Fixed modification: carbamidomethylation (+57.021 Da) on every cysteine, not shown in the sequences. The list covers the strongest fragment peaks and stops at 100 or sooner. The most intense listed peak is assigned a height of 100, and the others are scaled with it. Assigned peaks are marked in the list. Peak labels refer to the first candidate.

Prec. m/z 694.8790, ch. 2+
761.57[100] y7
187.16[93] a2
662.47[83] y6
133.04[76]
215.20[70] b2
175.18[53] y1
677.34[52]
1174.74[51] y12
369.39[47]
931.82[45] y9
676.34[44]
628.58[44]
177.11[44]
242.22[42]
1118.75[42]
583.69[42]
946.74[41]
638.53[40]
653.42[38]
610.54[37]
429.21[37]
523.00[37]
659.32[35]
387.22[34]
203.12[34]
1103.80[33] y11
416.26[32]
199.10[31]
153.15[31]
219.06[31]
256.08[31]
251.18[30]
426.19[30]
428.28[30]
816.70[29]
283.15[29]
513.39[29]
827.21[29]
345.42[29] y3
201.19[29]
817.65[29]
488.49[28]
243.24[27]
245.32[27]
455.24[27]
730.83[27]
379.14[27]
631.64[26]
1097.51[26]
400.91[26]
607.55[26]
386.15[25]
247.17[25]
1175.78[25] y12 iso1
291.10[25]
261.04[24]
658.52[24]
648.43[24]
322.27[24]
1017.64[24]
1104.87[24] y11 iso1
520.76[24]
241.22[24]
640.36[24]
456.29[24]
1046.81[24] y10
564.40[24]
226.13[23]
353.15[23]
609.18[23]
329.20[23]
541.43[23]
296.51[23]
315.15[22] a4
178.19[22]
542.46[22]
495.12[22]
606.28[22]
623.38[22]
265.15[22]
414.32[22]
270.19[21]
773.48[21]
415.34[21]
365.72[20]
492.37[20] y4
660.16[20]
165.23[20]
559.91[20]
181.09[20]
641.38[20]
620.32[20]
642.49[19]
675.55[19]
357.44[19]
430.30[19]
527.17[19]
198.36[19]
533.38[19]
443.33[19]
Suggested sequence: DVAGDGLVVAFGLR
Match probability: 0.99
PTMs: none; Formula: C62H101N17O19; Intensity explained: 22%; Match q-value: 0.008; From protein: Phenylalanine--tRNA ligase beta subunit (pheT, Q9RRX5); Location: 283-296; Taxon: Deinococcus radiodurans

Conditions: Protein digestion was performed with trypsin. Dissociation method: HCD. Expect fragment mass errors of up to 0.5 m/z.